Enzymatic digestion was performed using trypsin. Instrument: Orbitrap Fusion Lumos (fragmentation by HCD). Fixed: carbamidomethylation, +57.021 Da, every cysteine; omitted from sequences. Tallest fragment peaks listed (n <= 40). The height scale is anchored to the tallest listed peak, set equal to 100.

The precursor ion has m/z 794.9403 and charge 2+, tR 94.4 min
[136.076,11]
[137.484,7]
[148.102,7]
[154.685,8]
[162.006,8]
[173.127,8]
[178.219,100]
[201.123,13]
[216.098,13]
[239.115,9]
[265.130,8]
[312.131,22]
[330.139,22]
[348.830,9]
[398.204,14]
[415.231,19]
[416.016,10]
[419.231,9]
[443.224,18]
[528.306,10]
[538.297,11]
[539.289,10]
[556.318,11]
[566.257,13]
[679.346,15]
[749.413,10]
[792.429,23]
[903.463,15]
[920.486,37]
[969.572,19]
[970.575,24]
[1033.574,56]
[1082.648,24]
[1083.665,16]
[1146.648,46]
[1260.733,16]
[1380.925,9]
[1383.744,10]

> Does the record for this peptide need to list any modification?
The answer is yes: oxidation on M11.

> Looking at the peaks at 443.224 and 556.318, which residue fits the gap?
Here the gap is 113.094, a match for leucine or isoleucine (L/I) with its residue mass of 113.084.

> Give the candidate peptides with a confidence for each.
#1 GGSQILLQLLM(ox)NASK (99%)

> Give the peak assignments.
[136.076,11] [?]
[137.484,7] [?]
[148.102,7] [?]
[154.685,8] [?]
[162.006,8] [?]
[173.127,8] [?]
[178.219,100] [?]
[201.123,13] [?]
[216.098,13] [int SQ]
[239.115,9] [?]
[265.130,8] [?]
[312.131,22] [b4-H2O]
[330.139,22] [b4]
[348.830,9] [?]
[398.204,14] [?]
[415.231,19] [a5]
[416.016,10] [?]
[419.231,9] [y4]
[443.224,18] [b5]
[528.306,10] [?]
[538.297,11] [b6-H2O]
[539.289,10] [b6-NH3]
[556.318,11] [b6]
[566.257,13] [y5]
[679.346,15] [y6]
[749.413,10] [?]
[792.429,23] [y7]
[903.463,15] [y8-NH3]
[920.486,37] [y8]
[969.572,19] [y9-CH4SO]
[970.575,24] [?]
[1033.574,56] [y9]
[1082.648,24] [?]
[1083.665,16] [?]
[1146.648,46] [y10]
[1260.733,16] [?]
[1380.925,9] [?]
[1383.744,10] [?]

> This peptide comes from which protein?
Cytosolic carboxypeptidase 1 (AGTPBP1, Q9UPW5), residues 109 to 123.

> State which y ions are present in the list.
y4, y5, y6, y7, y8, y9 and y10.

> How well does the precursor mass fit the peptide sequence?
The theoretical value, m/z 794.9400, yields a relative error of +0.4 ppm.

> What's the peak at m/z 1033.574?
m/z 1033.574 corresponds to y9, i.e. the last 9 residues (LQLLMNASK), charge 1+.